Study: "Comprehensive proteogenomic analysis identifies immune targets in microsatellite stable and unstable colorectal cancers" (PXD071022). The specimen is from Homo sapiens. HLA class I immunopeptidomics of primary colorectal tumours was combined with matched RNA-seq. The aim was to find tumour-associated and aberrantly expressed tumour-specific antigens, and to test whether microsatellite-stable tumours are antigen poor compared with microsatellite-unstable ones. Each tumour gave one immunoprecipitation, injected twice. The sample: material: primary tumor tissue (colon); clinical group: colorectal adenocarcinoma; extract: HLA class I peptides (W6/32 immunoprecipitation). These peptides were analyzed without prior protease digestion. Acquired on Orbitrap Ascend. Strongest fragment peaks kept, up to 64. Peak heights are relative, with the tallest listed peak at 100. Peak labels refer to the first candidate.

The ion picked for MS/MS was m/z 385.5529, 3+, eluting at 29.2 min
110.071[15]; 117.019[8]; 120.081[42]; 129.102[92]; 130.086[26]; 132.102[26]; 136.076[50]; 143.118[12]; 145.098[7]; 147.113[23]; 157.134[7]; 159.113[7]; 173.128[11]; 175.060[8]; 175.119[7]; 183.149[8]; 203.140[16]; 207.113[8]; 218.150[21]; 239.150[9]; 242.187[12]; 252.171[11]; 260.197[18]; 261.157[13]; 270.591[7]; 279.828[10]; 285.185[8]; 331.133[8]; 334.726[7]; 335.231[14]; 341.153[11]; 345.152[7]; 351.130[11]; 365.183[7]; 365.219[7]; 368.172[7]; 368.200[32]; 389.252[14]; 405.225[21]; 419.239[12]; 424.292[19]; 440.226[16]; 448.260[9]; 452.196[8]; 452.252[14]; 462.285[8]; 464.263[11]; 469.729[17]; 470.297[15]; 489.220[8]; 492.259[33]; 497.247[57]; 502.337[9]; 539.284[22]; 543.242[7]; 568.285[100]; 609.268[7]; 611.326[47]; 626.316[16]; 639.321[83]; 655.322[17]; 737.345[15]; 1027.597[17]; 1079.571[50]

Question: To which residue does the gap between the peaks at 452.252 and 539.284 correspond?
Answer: With a residue mass of 87.032, serine (S) matches the gap of 87.032.

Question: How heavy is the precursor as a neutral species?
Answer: Subtract 1.00728 from the m/z and multiply the result by 3: 1153.637 Da.

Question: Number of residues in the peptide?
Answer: 11 residues long.

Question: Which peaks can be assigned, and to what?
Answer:
- 147.113: y1+
- 218.150: y2+
- 365.219: y3+
- 452.252: y4+
- 539.284: y5+
- 626.316: y6+
- 129.102: y1-H2O+
- 130.086: y1-NH3+
- 424.292: b4-H2O+
- 120.081: imm. F

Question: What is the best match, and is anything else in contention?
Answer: KVITSSSSFAK (near certain, 99%)
Likely co-fragmented peptide: RTFSYIKNK/3 at m/z 386.22, with y2+ 261.157, y3+ 389.252, b3+ 405.225, b4+ 492.259, y4+ 502.337, b5+ 655.322